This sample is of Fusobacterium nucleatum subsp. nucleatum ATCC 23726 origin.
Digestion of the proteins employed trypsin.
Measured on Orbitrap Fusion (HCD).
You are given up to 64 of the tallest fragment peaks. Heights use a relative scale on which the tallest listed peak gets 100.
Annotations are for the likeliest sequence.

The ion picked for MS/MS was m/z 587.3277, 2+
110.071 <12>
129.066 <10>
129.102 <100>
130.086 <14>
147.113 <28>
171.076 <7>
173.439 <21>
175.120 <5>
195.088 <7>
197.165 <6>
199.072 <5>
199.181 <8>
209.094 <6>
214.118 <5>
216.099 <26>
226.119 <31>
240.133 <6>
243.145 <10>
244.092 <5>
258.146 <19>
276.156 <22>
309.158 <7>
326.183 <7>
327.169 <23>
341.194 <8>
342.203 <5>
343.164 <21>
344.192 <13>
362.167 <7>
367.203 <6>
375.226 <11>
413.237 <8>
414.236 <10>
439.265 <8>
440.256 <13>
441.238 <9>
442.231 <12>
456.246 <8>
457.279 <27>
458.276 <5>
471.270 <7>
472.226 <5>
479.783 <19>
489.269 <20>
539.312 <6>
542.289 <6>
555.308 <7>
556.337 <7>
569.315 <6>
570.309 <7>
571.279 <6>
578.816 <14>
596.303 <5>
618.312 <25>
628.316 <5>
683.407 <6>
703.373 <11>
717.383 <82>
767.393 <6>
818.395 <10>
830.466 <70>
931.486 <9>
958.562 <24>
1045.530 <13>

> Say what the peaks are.
y1 +K: 147.113
y2 +E: 276.156
y3 +V: 375.226
y4 +N: 489.269
y5 +E: 618.312
y6 +V: 717.383
y7 +I: 830.466
y8 +K: 958.562
y8^2: 479.783
b2 +TN: 216.099
b3 +K: 344.192
b4 +I: 457.279
y1-H2O: 129.102
y1-NH3: 130.086
y2-H2O: 258.146
y8-NH3^2: 471.270
b2-NH3: 199.072
b3-H2O: 326.183
b3-NH3: 327.169
b4-H2O: 439.265
b4-NH3: 440.256
b8-NH3^2: 441.238
p-NH3^2: 578.816
internal NV: 214.118
internal NK: 243.145
internal EN: 244.092
internal IVE: 342.203
internal VEN: 343.164
internal VENV: 442.231
internal IVEN: 456.246

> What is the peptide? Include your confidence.
TNKIVENVEK
Confidence: 99%